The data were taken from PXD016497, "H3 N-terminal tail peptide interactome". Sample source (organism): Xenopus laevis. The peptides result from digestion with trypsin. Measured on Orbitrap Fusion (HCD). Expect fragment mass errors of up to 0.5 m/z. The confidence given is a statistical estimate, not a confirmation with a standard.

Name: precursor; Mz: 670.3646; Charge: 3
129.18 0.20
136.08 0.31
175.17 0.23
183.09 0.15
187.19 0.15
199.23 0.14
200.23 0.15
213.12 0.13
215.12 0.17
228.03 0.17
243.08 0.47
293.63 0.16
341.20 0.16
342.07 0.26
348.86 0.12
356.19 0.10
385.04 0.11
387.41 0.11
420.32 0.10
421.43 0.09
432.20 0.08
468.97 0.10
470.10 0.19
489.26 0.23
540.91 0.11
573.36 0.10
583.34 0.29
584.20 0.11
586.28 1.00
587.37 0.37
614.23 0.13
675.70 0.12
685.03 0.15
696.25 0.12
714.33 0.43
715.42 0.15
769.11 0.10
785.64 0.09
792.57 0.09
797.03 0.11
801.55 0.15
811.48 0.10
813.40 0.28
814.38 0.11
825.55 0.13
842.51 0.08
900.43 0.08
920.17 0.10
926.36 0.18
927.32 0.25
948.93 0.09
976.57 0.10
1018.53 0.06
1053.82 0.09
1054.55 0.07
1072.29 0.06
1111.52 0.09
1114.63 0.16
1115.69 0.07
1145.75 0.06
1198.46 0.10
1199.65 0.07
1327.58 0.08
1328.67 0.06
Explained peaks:
y1: 175.17
y12²⁺: 714.33
y16²⁺: 948.93
b2: 243.08
b3: 356.19
b5: 583.34
b6: 696.25
b7: 825.55
b12²⁺: 685.03
a2: 215.12
b5 13C: 584.20
Interpretation: LEILNLENNDISRVNPR
Probability: 0.99
Also possible: none found
Modifications: none
Chemical formula: C85H145N27O29
Precursor mass error: +0.9 ppm
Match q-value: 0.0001
Precursor neutral mass: 2008.072 Da